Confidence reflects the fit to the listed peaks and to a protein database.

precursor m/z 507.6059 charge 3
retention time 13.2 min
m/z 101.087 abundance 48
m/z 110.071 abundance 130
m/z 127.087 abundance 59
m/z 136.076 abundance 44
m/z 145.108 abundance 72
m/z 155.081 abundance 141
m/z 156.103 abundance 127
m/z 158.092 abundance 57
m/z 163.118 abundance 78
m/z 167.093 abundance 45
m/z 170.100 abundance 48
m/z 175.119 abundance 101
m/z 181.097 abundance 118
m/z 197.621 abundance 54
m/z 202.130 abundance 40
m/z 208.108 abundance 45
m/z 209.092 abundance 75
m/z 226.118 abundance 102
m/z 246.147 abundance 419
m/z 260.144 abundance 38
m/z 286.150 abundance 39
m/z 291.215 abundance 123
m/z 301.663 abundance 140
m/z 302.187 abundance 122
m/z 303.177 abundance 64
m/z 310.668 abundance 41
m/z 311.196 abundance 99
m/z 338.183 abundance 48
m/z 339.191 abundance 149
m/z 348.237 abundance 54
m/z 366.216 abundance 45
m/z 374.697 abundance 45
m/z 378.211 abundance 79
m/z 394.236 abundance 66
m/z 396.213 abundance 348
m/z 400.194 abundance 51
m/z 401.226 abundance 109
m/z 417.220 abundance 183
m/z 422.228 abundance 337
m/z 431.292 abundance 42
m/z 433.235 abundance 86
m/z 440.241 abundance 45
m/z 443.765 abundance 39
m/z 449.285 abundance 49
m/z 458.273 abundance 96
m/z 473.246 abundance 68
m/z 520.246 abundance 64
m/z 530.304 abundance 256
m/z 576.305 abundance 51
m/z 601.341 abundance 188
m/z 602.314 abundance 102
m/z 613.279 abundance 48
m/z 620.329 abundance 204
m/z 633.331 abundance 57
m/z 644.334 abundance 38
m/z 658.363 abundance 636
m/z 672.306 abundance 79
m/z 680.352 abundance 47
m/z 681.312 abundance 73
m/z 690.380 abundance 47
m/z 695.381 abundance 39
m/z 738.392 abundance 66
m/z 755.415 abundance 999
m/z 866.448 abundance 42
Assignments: 175.119 = y1+ +R, 303.177 = y2+ +Q, 417.220 = y3+ +N, 530.304 = y4+ +L, 601.341 = y5+ +A, 658.363 = y6+ +G, 755.415 = y7+ +P, 378.211 = y7++, 202.130 = b1+ +[iTRAQ4plex]-G, 339.191 = b2+ +H, 170.100 = b2++, 440.241 = b3+ +T, 158.092 = y1-NH3+, 286.150 = y2-NH3+, 400.194 = y3-NH3+, 738.392 = y7-NH3+, 866.448 = y8-NH3+, 422.228 = b3-H2O+, 260.144 = b4-H2O++, 620.329 = b5-H2O+, 310.668 = b5-H2O++, 374.697 = b6-H2O++, 311.196 = a2+, 127.087 = int PG-CO, 155.081 = int PG, 226.118 = int QP, 110.071 = H immonium, 145.108 = tag ion
Peptide call: [iTRAQ4plex]-GHTPTQPGALNQR
Match confidence: almost certain, 99%
Modifications: an iTRAQ 4-plex tag on the N-terminus; Precursor mass error: -1.2 ppm; Matched intensity: 58%; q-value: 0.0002; From protein: Basement membrane-specific heparan sulfate proteoglycan core protein (HSPG2, P98160); Position in protein: 648-660; Organism: Homo sapiens; Neutral mass: 1519.796 Da

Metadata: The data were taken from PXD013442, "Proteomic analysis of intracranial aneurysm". Species: Homo sapiens. The study examines the proteomic basis of intracranial aneurysm formation, rupture and subsequent cerebral vasospasm. Pooled brain vessel tissue and serum from three patient subgroups with intracranial aneurysm and a control group without cerebrovascular disorder were compared by iTRAQ labelling, with each run holding all four groups. Protein cleavage by trypsin. Instrument: LTQ Orbitrap, HCD.